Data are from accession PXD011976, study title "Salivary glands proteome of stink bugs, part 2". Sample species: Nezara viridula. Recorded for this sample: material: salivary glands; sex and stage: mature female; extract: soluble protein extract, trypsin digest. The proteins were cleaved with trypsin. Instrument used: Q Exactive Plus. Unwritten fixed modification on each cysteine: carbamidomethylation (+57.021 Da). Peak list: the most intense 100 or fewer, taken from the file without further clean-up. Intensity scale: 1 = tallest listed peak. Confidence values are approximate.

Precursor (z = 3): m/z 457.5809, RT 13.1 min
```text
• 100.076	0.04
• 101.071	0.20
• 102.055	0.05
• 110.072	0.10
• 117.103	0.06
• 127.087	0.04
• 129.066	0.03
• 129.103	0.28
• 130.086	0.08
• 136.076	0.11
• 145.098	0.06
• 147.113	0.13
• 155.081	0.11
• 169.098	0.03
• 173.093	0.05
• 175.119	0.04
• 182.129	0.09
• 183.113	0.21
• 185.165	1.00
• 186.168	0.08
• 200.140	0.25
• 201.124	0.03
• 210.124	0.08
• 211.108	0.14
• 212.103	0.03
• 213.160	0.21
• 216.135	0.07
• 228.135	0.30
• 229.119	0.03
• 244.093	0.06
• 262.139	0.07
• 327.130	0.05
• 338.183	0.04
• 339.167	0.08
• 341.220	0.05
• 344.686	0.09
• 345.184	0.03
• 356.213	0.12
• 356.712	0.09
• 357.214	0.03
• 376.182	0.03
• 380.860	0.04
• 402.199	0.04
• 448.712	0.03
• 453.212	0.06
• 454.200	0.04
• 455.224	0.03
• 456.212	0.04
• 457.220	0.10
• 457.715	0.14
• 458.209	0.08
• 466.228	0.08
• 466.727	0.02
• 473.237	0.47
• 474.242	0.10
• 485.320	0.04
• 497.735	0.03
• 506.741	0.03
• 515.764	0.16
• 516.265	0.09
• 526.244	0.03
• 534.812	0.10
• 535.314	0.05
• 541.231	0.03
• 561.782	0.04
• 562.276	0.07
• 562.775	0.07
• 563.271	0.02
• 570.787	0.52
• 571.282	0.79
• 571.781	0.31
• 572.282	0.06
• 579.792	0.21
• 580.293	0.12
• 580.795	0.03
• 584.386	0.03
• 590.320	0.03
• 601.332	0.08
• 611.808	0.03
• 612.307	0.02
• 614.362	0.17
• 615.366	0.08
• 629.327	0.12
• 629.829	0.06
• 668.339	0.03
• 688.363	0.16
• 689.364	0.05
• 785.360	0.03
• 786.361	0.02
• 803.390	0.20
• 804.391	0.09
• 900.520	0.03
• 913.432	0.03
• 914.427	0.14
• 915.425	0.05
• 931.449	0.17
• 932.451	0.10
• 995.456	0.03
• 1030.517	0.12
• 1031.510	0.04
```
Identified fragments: 101.071 (imm(Q)), 129.103 (y1-H2O+), 130.086 (y1-NH3+), 147.113 (y1+), 185.165 (a2+), 186.168 (a2+ 13C), 200.140 (int VQ-CO), 212.103 (int PN), 213.160 (b2+), 216.135 (int SK), 228.135 (int VQ), 244.093 (int QD), 262.139 (y2+), 327.130 (int PND), 341.220 (b3+), 344.686 (y6++), 345.184 (y6++ 13C), 376.182 (y3+), 402.199 (y7++), 455.224 (y4-H2O+), 466.228 (y8++), 466.727 (y8++ 13C), 473.237 (y4+), 474.242 (y4+ 13C), 515.764 (y9++), 516.265 (y9++ 13C), 570.787 (y10-H2O++), 571.282 (y10-NH3++), 571.781 (y10-NH3++ 13C), 572.282 (y10-NH3++ 13C2), 579.792 (y10++), 580.293 (y10++ 13C), 580.795 (y10++ 13C2), 601.332 (y5+), 629.327 (y11++), 629.829 (y11++ 13C), 688.363 (y6+), 689.364 (y6+ 13C), 803.390 (y7+), 804.391 (y7+ 13C), 913.432 (y8-H2O+), 914.427 (y8-NH3+), 915.425 (y8-NH3+ 13C), 931.449 (y8+), 932.451 (y8+ 13C), 1030.517 (y9+)
Peptide: LVQVQDSKPNDK
Reliability: 0.99
Close rivals: none close
Modified residues: none
Elemental formula: C58H99N17O21
Monoisotopic mass: 1369.7201 Da
Matched intensity: 69%
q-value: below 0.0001
From protein: Protein lava lamp-like (NEZAVI_LOCUS9771, A0A9P0HDU5)
Position in protein: 2056-2067
Species: Nezara viridula
Stretches of unproven order: none